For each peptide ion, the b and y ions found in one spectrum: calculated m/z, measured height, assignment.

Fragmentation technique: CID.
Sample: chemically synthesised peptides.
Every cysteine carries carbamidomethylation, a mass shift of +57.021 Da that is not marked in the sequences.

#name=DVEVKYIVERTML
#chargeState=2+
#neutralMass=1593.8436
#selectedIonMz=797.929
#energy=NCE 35
#|m/e|INTENSITY|annotation
1|263.142|13|y2
2|344.145|250|b3
3|364.190|8|y3
4|424.232|72|b7^2+
5|431.247|19|y7^2+
6|443.214|138|b4
7|520.291|172|y4
8|538.287|67|b9^2+
9|571.309|63|b5
10|576.826|83|y9^2+
11|616.338|131|b10^2+
12|626.360|280|y10^2+
13|649.334|391|y5
14|690.881|101|y11^2+
15|732.382|343|b12^2+
16|734.372|283|b6
17|740.416|459|y12^2+
18|748.402|588|y6
19|847.456|122|b7
20|861.486|467|y7
21|946.524|71|b8
22|1024.550|1000|y8
23|1075.567|60|b9
24|1152.645|349|y9
25|1231.668|35|b10
26|1251.713|70|y10
27|1332.716|16|b11
28|1380.755|17|y11
29|1463.756|3|b12

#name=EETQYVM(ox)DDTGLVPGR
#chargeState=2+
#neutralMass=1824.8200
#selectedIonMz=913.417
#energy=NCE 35
#|m/e|INTENSITY|annotation
1|329.193|856|y3
2|360.140|2|b3
3|428.262|273|y4
4|488.199|9|b4
5|541.346|24|y5
6|588.290|3|y11^2+
7|598.367|74|y6
8|651.262|35|b5
9|669.822|4|y12^2+
10|699.415|66|y7
11|733.851|31|y13^2+
12|750.330|47|b6
13|784.375|59|y14^2+
14|814.442|39|y8
15|897.366|20|b7
16|929.469|85|y9
17|1012.393|30|b8
18|1076.504|222|y10
19|1127.420|30|b9
20|1175.573|159|y11
21|1228.467|39|b10
22|1285.489|17|b11
23|1338.636|103|y12
24|1398.573|228|b12
25|1466.694|8|y13
26|1497.641|1000|b13
27|1567.742|2|y14
28|1594.694|9|b14
29|1651.716|6|b15

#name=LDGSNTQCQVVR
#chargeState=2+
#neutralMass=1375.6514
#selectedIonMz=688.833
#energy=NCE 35
#|m/e|INTENSITY|annotation
1|229.118|39|b2
2|274.187|301|y2
3|286.140|28|b3
4|373.172|284|b4
5|373.256|284|y3
6|395.205|11|y6^2+
7|487.215|194|b5
8|501.314|325|y4
9|502.751|120|y8^2+
10|546.267|53|y9^2+
11|574.777|626|y10^2+
12|588.262|87|b6
13|632.291|194|y11^2+
14|661.345|1000|y5
15|716.321|118|b7
16|789.404|629|y6
17|876.352|67|b8
18|890.451|524|y7
19|1004.410|440|b9
20|1004.494|440|y8
21|1091.526|64|y9
22|1103.479|140|b10
23|1148.548|109|y10
24|1202.547|265|b11
25|1263.575|17|y11

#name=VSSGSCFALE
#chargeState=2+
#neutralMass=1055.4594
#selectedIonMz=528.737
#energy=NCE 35
#|m/e|INTENSITY|annotation
1|148.060|1|y1
2|187.108|24|b2
3|261.145|224|y2
4|274.140|9|b3
5|331.161|32|b4
6|332.182|140|y3
7|418.193|84|b5
8|479.250|319|y4
9|578.224|271|b6
10|639.281|169|y5
11|725.292|219|b7
12|726.313|113|y6
13|783.334|26|y7
14|796.329|401|b8
15|870.366|23|y8
16|909.413|1000|b9

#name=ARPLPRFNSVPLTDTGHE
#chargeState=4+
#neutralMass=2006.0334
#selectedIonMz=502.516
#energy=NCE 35
#|m/e|INTENSITY|annotation
1|148.060|3|y1
2|222.098|1|y4^2+
3|228.146|2|b2
4|231.150|1|b6^3+
5|268.171|1|b5^2+
6|279.611|4|y5^2+
7|280.173|2|b7^3+
8|285.119|2|y2
9|318.187|1|b8^3+
10|325.198|1|b3
11|330.135|34|y6^2+
12|342.141|16|y3
13|346.222|1|b6^2+
14|347.198|59|b9^3+
15|380.221|91|b10^3+
16|419.756|2|b7^2+
17|435.204|421|y8^2+
18|438.282|18|b4
19|443.188|19|y4
20|450.266|43|b12^3+
21|476.777|13|b8^2+
22|491.576|9|y13^3+
23|522.291|8|b14^3+
24|528.254|3|y10^2+
25|535.335|3|b5
26|555.974|21|b15^3+
27|558.215|47|y5
28|569.828|1000|b10^2+
29|574.981|3|b16^3+
30|585.275|5|y11^2+
31|593.972|4|y16^3+
32|618.354|7|b11^2+
33|620.667|15|b17^3+
34|646.006|4|y17^3+
35|659.263|54|y6
36|674.896|99|b12^2+
37|691.436|1|b6
38|725.420|15|b13^2+
39|772.347|6|y7
40|782.933|6|b14^2+
41|785.386|2|y14^2+
42|833.457|4|b15^2+
43|838.505|1|b7
44|869.400|81|y8
45|890.455|1|y16^2+
46|930.497|1|b17^2+
47|968.468|1|y9
48|968.505|1|y17^2+

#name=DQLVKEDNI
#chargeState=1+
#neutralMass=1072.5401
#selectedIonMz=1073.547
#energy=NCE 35
#|m/e|INTENSITY|annotation
1|357.177|311|b3
2|361.172|3|y3
3|456.245|290|b4
4|490.214|13|y4
5|584.340|63|b5
6|618.309|1000|y5
7|713.383|626|b6
8|717.378|413|y6
9|828.410|918|b7
10|830.462|287|y7
11|942.453|636|b8
12|958.520|496|y8

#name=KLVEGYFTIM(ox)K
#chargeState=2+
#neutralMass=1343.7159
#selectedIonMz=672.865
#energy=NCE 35
#|m/e|INTENSITY|annotation
1|242.186|106|b2
2|264.163|3|b5^2+
3|294.148|234|y2
4|341.255|180|b3
5|407.232|97|y3
6|438.220|15|y7^2+
7|470.297|195|b4
8|502.742|4|y8^2+
9|508.280|215|y4
10|526.295|17|b9^2+
11|527.319|47|b5
12|552.276|8|y9^2+
13|599.812|25|b10^2+
14|608.818|48|y10^2+
15|655.348|316|y5
16|690.382|114|b6
17|818.412|140|y6
18|837.451|179|b7
19|875.433|802|y7
20|938.498|125|b8
21|1004.476|647|y8
22|1051.582|345|b9
23|1103.544|1000|y9
24|1198.618|246|b10
25|1216.628|698|y10

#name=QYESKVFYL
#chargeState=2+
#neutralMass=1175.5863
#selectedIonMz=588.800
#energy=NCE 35
#|m/e|INTENSITY|annotation
1|292.129|155|b2
2|295.165|983|y2
3|335.202|1|y5^2+
4|368.187|8|b6^2+
5|421.172|99|b3
6|441.721|48|b7^2+
7|442.234|330|y3
8|443.239|124|y7^2+
9|508.204|90|b4
10|523.253|1000|b8^2+
11|524.771|93|y8^2+
12|541.302|200|y4
13|636.299|47|b5
14|669.397|230|y5
15|735.367|94|b6
16|756.429|545|y6
17|882.436|303|b7
18|885.472|479|y7
19|1045.499|104|b8
20|1048.535|21|y8

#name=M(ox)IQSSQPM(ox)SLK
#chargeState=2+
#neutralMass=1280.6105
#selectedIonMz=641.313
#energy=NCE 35
#|m/e|INTENSITY|annotation
1|260.197|22|y2
2|261.127|166|b2
3|296.162|1|y5^2+
4|347.229|73|y3
5|360.191|1|y6^2+
6|389.185|348|b3
7|403.707|2|y7^2+
8|447.223|2|y8^2+
9|476.217|110|b4
10|494.264|27|y4
11|511.253|84|y9^2+
12|563.249|65|b5
13|567.795|21|y10^2+
14|591.317|1000|y5
15|691.308|322|b6
16|719.376|198|y6
17|788.361|18|b7
18|806.408|286|y7
19|893.440|745|y8
20|935.396|55|b8
21|1021.498|612|y9
22|1022.428|339|b9
23|1134.582|23|y10
24|1135.512|135|b10

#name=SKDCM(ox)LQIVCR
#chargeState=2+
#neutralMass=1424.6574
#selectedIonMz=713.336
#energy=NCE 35
#|m/e|INTENSITY|annotation
1|216.134|128|b2
2|331.161|221|b3
3|335.150|484|y2
4|376.159|5|b6^2+
5|434.218|1000|y3
6|440.189|31|b7^2+
7|468.244|50|y7^2+
8|491.192|68|b4
9|546.265|57|b9^2+
10|547.302|851|y4
11|548.259|300|y8^2+
12|605.773|64|y9^2+
13|626.280|87|b10^2+
14|638.227|342|b5
15|669.820|381|y10^2+
16|675.361|679|y5
17|751.311|171|b6
18|788.445|501|y6
19|879.370|204|b7
20|935.480|217|y7
21|992.454|408|b8
22|1091.522|346|b9
23|1095.511|572|y8
24|1210.538|892|y9
25|1251.553|148|b10

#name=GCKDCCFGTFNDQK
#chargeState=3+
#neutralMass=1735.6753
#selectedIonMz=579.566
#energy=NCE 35
#|m/e|INTENSITY|annotation
1|173.581|1|b3^2+
2|218.059|120|b2
3|231.094|1|b4^2+
4|275.171|353|y2
5|311.110|44|b5^2+
6|326.158|49|y5^2+
7|346.154|94|b3
8|390.198|74|y3
9|391.125|386|b6^2+
10|405.193|184|y7^2+
11|461.181|163|b4
12|464.659|747|b7^2+
13|478.727|239|y8^2+
14|493.170|196|b8^2+
15|504.241|346|y4
16|543.694|381|b9^2+
17|558.743|167|y9^2+
18|617.228|104|b10^2+
19|621.212|152|b5
20|638.758|68|y10^2+
21|651.310|695|y5
22|696.271|72|y11^2+
23|731.763|208|b12^2+
24|752.357|527|y6
25|760.319|410|y12^2+
26|781.243|302|b6
27|809.379|1000|y7
28|928.311|235|b7
29|956.447|130|y8
30|985.332|70|b8
31|1086.380|23|b9
32|1116.478|6|y9
33|1347.491|1|b11
34|1462.518|1|b12

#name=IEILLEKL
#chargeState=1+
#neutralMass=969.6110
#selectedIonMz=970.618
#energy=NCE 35
#|m/e|INTENSITY|annotation
1|356.218|763|b3
2|389.239|111|y3
3|469.302|993|b4
4|502.324|253|y4
5|582.386|472|b5
6|615.408|276|y5
7|711.429|1000|b6
8|728.492|515|y6
9|839.524|313|b7
10|857.534|205|y7

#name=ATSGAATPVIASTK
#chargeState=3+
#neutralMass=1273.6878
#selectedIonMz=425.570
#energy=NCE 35
#|m/e|INTENSITY|annotation
1|147.113|6|y1
2|173.092|195|b2
3|203.618|16|y4^2+
4|260.124|107|b3
5|260.160|107|y5^2+
6|309.695|20|y6^2+
7|317.146|116|b4
8|335.193|93|y3
9|358.221|1000|y7^2+
10|388.183|222|b5
11|406.230|450|y4
12|444.263|53|y9^2+
13|459.220|106|b6
14|479.782|34|y10^2+
15|508.293|487|y11^2+
16|519.314|364|y5
17|551.809|306|y12^2+
18|560.267|206|b7
19|602.333|19|y13^2+
20|618.382|51|y6
21|657.320|33|b8
22|715.435|318|y7
23|756.389|81|b9
24|816.483|10|y8
25|869.473|20|b10
26|887.520|6|y9

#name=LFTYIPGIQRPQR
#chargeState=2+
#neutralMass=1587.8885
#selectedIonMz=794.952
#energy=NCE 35
#|m/e|INTENSITY|annotation
1|261.160|75|b2
2|303.178|14|y2
3|362.207|208|b3
4|399.241|28|y6^2+
5|400.230|313|y3
6|476.278|429|y8^2+
7|525.271|169|b4
8|532.820|193|y9^2+
9|556.331|57|y4
10|595.340|24|b10^2+
11|614.352|142|y10^2+
12|638.355|84|b5
13|664.875|314|y11^2+
14|684.390|72|y5
15|735.408|57|b6
16|738.410|241|y12^2+
17|797.474|3|y6
18|854.495|43|y7
19|905.513|30|b8
20|951.548|1000|y8
21|1033.572|29|b9
22|1064.632|83|y9
23|1189.673|233|b10
24|1227.696|36|y10
25|1286.726|60|b11
26|1328.743|36|y11
27|1414.784|224|b12
28|1475.812|3|y12